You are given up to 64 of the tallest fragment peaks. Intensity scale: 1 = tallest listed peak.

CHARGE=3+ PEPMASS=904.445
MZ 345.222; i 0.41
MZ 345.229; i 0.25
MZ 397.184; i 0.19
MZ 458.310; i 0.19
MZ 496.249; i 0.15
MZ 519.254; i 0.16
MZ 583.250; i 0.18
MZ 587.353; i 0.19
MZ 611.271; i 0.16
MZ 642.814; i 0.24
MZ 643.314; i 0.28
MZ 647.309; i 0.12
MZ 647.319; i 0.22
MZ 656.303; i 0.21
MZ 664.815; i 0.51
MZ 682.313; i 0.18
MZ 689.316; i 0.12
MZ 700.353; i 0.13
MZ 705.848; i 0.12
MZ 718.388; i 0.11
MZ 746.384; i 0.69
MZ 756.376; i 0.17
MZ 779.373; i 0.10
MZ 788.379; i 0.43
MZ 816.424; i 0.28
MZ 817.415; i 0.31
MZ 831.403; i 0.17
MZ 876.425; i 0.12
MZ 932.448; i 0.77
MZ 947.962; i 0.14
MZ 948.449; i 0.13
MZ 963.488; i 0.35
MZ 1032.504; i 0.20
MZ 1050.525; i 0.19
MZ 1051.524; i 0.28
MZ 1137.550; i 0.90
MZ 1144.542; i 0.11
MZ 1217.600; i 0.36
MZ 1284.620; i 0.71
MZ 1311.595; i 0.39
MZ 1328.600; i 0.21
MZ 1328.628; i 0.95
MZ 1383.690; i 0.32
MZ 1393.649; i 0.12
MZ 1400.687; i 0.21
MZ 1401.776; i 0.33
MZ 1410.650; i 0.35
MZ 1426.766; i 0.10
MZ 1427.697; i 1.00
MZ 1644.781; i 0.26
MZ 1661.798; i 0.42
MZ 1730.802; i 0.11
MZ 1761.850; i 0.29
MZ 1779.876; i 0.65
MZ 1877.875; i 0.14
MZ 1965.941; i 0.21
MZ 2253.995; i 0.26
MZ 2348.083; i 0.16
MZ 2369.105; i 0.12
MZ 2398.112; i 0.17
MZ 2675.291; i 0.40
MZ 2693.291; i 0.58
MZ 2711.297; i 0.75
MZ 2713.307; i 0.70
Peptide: KDQFQVADPNGQVFSSFDNEIGLR
Assignment confidence: high
Intensity explained: 72%; Bond coverage: 15 of 23; Organism: Caulobacter vibrioides; Measured neutral mass: 2710.313 Da; Order not shown by the fragments: K1-F4, P9-G11, D18-N19, G22-R24
Fragment annotation: 345.222 y3, 397.184 internal PNGQ, 458.310 y4, 496.249 internal PNGQV, 519.254 b4, 587.353 y5, 642.814 y11++, 643.314 y11++ isotope, 647.319 b5, 656.303 b12-NH3++, 664.815 b12++, 705.848 b13-NH3++, 718.388 a6, 746.384 b6, 756.376 y13++, 779.373 b14-NH3++, 816.424 y7, 817.415 b7, 831.403 b15++, 932.448 b8, 947.962 y17++, 948.449 b17++, 963.488 y8, 1032.504 y9-H2O, 1050.525 y9, 1137.550 y10, 1284.620 y11, 1311.595 b12-NH3, 1328.628 b12, 1383.690 y12, 1410.650 b13-NH3, 1427.697 b13, 1644.781 b15-NH3, 1661.798 b15, 1730.802 b16-H2O, 1761.850 y16-H2O, 1779.876 y16, 1877.875 b17-H2O, 1965.941 y18, 2253.995 b20, 2711.297 p

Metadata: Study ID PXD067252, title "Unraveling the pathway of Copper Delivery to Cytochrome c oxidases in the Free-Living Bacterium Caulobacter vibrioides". Taxonomy: Caulobacter vibrioides NA1000. Conditions of this sample: strain: NA1000; material: whole cells. Proteins were cut into peptides with trypsin. The experiment used timsTOF Pro as its mass spectrometer.